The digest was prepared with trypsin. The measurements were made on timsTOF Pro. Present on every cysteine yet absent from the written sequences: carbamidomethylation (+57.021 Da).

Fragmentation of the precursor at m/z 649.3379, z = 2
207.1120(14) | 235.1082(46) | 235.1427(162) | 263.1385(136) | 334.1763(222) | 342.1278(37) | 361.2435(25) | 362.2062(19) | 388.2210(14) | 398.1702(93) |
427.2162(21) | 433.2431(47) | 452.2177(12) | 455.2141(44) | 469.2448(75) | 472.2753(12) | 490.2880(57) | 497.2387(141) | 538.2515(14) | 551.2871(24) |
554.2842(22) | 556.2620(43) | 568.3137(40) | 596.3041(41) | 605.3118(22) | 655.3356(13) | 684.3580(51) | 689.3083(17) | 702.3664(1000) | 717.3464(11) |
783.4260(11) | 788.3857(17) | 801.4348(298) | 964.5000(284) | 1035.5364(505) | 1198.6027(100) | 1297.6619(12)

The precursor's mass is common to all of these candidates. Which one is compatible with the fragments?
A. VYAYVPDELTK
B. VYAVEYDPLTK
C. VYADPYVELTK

Candidate A, VYAYVPDELTK.

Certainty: 0.99
Annotation: [(361.2435, "y3"), (490.2880, "y4"), (605.3118, "y5"), (702.3664, "y6"), (801.4348, "y7"), (964.5000, "y8"), (1035.5364, "y9"), (1198.6027, "y10"), (263.1385, "b2"), (334.1763, "b3"), (497.2387, "b4"), (596.3041, "b5"), (472.2753, "y4-H2O"), (684.3580, "y6-H2O"), (783.4260, "y7-H2O"), (235.1427, "a2"), (469.2448, "a4"), (568.3137, "a5"), (1297.6619, "p"), (207.1120, "int. YA-CO"), (235.1082, "int. YA"), (342.1278, "int. PDE"), (398.1702, "int. YAY"), (455.2141, "int. PDEL"), (556.2620, "int. PDELT")]